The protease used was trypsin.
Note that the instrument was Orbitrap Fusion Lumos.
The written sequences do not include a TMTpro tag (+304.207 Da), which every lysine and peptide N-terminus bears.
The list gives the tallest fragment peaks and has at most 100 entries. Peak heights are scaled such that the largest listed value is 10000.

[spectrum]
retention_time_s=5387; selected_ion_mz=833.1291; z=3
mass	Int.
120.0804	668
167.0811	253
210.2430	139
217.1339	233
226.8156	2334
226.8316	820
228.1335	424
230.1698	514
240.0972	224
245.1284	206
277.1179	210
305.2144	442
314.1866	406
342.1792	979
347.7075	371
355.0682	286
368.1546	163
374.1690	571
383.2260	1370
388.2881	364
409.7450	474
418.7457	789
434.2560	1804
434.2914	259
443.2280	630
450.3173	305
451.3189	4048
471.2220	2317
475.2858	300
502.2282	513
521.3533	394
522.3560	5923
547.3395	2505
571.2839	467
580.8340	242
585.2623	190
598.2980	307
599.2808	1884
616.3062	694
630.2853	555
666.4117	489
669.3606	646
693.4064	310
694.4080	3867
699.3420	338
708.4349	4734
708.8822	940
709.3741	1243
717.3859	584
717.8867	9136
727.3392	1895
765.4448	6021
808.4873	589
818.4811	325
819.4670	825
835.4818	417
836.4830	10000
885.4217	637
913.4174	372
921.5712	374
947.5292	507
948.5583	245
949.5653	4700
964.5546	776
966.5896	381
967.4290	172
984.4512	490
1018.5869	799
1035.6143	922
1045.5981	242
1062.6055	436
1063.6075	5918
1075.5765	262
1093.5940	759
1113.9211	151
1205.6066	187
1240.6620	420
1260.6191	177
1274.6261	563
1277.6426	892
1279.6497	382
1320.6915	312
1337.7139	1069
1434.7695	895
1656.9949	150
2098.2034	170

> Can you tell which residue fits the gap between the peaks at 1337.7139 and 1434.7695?
The residue mass of proline (P) is 97.0528, which matches the gap of 97.0556.

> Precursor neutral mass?
2496.365 Da = 3 × (m/z − 1.00728).

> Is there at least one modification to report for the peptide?
No modifications to list.

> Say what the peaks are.
b5 at 836.4830; y9(2+) at 717.8867; b4 at 765.4448; y2 at 522.3560; b7 at 1063.6075; y3 at 708.4349; b6 at 949.5653; y1 at 451.3189; b3 at 694.4080; b2 at 547.3395; internal PPFE at 471.2220; internal PPFEQQ at 727.3392; internal PPFEQ at 599.2808; b1 at 434.2560; y9-17(2+) at 709.3741; y8 at 1337.7139; internal PPF at 342.1792; y9-18(2+) at 708.8822; a7 at 1035.6143; y9 at 1434.7695; y4-17 at 819.4670; y4(2+) at 418.7457; y5 at 964.5546; y6 at 1093.5940; immonium F at 120.0804; y8(2+) at 669.3606; a5 at 808.4873; internal PFE at 374.1690; internal PFEQQ at 630.2853; internal PFEQ at 502.2282; y5-17 at 947.5292; a3 at 666.4117; tag ion at 305.2144; internal LN at 228.1335; y7 at 1240.6620; a6 at 921.5712; y4-18 at 818.4811; y8-17 at 1320.6915; y6-18 at 1075.5765; y1-17 at 434.2914; b7-18 at 1045.5981; internal PF-28 at 217.1339; internal FE at 277.1179; internal PF at 245.1284

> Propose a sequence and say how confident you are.
ELFAALNPPFEQQWAK (confidence 99%)

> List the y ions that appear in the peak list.
y1, y2, y3, y4, y5, y6, y7, y8 and y9.

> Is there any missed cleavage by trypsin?
None were missed.

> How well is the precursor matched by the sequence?
The calculated m/z equals 833.1294; accordingly, the error equals -0.3 ppm.